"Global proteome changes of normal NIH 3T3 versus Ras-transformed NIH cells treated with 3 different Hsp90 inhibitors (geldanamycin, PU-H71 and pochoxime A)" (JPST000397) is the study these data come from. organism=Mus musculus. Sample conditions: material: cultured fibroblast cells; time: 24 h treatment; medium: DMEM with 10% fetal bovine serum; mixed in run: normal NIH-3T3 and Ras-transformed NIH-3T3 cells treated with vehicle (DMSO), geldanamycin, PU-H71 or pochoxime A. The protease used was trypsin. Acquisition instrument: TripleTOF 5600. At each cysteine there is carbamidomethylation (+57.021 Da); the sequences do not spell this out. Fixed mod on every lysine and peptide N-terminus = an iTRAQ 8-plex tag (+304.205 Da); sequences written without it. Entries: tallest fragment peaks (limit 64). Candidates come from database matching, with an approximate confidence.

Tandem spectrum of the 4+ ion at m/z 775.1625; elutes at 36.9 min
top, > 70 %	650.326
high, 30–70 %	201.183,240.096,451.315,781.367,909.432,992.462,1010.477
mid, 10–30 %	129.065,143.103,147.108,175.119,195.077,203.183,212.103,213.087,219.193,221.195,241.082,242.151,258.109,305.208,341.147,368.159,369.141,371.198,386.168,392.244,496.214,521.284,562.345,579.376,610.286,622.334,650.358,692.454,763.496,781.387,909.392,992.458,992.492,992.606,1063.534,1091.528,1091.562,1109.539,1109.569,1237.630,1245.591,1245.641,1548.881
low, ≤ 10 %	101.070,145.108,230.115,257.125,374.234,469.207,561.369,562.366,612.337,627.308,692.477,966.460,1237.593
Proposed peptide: SEEMQTVQQEQILQETQALQK
Match confidence: very high
Mods: only the fixed ones
Formula: C117[13C]14H221N35[15N]2O46S
Precursor mass error: -0.4 ppm
Explained intensity: 57%
Source protein: Plectin (Plec, Q9QXS1)
Stretches of unproven order: Q9-E15, T16-Q17
Ions assigned:
* 101.070 = imm Q
* 212.103 = int. QT-H2O
* 230.115 = int. QT
* 240.096 = int. QE-H2O
* 257.125 = int. QQ
* 258.109 = int. QE
* 386.168 = int. QQE
* 392.244 = b1
* 451.315 = y1
* 521.284 = b2
* 562.345 = y2-NH3
* 579.376 = y2
* 622.334 = a3
* 650.326 = b3
* 692.454 = y3
* 763.496 = y4
* 781.367 = b4
* 909.432 = b5
* 992.462 = b6-H2O
* 992.606 = y6
* 1010.477 = b6
* 1091.528 = b7-H2O
* 1109.539 = b7
* 1237.593 = b8